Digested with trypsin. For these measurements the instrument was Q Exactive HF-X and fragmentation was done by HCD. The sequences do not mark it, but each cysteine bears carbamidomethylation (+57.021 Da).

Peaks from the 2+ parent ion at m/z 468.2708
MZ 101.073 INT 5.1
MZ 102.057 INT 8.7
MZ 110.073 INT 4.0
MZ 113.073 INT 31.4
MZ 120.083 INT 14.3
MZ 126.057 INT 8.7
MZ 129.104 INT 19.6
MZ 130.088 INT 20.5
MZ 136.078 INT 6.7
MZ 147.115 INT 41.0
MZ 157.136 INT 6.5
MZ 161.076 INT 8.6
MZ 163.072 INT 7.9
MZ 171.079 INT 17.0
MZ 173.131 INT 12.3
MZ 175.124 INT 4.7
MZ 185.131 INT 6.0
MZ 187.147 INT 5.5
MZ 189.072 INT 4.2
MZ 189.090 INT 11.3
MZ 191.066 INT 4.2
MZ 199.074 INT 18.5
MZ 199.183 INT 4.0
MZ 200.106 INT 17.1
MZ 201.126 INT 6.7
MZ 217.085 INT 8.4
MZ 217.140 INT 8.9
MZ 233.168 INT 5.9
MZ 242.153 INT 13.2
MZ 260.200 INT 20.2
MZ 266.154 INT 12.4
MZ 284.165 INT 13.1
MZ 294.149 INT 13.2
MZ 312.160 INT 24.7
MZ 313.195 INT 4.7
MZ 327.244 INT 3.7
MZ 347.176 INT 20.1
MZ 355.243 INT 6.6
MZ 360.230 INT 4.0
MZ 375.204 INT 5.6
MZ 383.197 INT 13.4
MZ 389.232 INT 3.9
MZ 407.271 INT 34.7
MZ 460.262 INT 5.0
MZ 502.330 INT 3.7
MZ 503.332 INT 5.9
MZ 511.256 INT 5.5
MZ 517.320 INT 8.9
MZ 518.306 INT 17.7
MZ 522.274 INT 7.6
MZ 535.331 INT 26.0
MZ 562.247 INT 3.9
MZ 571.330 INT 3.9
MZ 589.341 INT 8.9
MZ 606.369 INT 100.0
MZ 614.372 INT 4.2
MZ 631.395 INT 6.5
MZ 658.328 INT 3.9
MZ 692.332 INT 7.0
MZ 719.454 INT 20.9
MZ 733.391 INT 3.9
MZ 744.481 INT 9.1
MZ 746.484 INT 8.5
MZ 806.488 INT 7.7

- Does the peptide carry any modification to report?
  No, there is none to report.

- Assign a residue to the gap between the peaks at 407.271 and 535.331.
  The gap equals 128.060 and corresponds to glutamine (Q), which has a residue mass of 128.059.

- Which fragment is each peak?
  y1 147.12 | y2 260.20 | y3 407.27 | y4 535.33 | y5 606.37 | y6 719.45 | y6²⁺ 360.23 | y7 806.49 | b2 217.09 | y1-H2O 129.10 | y1-NH3 130.09 | y4-H2O 517.32 | y4-NH3 518.31 | y5-NH3 589.34 | b2-H2O 199.07 | b3-H2O 312.16 | b4-H2O 383.20 | b5-H2O 511.26 | b6-H2O 658.33 | a1 102.06 | a2 189.09 | int. IA-CO 157.14 | int. SI-CO 173.13 | int. IA 185.13 | int. AQ 200.11 | int. SI 201.13 | int. AQF 347.18 | int. IAQF 460.26 | imm. Q 101.07 | imm. F 120.08

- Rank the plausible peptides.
  ESIAQFLK (99%)

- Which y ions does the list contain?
  y1, y2, y3, y4, y5, y6 and y7.

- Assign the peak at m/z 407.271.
  Assignment for m/z 407.271: y3, i.e. the last 3 residues (FLK), charge 1+.

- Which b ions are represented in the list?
  b2.

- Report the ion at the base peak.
  The peak at m/z 606.369 comes from y5, that is, the last 5 residues (AQFLK), charge 1+.